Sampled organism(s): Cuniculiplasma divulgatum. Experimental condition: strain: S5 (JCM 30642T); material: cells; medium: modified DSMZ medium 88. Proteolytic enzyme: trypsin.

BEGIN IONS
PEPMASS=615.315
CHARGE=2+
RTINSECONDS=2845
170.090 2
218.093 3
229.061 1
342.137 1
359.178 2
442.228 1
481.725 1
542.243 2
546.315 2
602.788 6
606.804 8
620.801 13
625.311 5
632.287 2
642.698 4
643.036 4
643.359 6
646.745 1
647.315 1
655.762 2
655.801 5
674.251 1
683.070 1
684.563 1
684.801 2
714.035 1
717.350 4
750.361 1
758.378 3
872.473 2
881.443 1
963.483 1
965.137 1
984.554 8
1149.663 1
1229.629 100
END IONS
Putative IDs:
* NMLLDQRPDK - 65%
Measured neutral mass: 1228.615 Da
Peak assignments: y5+ (643.359); y6+ +D (758.378); y8+ +LL (984.554); b3+ +NML (359.178); b2-NH3+ (229.061); a2+ (218.093); precursor-NH3++ (606.804); precursor+ (1229.629)